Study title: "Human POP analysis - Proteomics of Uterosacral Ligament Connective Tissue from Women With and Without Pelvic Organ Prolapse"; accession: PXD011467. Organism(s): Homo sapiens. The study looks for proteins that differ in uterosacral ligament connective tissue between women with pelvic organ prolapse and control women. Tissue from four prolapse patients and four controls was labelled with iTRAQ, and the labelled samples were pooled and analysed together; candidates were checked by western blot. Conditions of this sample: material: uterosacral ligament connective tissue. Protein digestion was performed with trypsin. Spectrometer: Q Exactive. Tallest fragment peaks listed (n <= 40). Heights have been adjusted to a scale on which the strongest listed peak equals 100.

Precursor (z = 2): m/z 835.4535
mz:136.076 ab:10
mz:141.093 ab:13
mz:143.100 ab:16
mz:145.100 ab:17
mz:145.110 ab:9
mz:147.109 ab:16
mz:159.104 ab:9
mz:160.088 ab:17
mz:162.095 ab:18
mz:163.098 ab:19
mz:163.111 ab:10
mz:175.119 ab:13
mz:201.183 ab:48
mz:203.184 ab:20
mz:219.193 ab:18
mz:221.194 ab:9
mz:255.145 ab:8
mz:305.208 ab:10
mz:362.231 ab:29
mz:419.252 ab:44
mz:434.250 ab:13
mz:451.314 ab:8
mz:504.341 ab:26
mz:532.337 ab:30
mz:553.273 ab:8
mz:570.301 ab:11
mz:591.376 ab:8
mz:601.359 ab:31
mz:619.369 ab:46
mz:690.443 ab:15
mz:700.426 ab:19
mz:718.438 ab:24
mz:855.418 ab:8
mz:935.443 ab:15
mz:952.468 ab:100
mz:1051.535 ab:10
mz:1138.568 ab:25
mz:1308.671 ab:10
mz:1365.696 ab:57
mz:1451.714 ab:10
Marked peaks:
175.119,y1+ +R
570.301,y6+
855.418,y9+ +GPM
952.468,y10+ +P
1051.535,y11+ +V
1138.568,y12+ +S
1308.671,y14+ +GI
362.231,b1+ +[iTRAQ8plex]-G
419.252,b2+ +G
532.337,b3+ +I
619.369,b4+ +S
718.438,b5+ +V
255.145,y2-NH3+
553.273,y6-NH3+
935.443,y10-NH3+
601.359,b4-H2O+
700.426,b5-H2O+
504.341,a3+
591.376,a4+
690.443,a5+
Best match: [iTRAQ8plex]-GGISVPGPMGPSGPR
Assignment confidence: 99%
Error: +0.0 ppm
Explained intensity: 58%
Backbone bonds with an ion: 8 of 14
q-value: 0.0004
Species: Homo sapiens
Residues the ladder does not order: G7-M9, G10-P14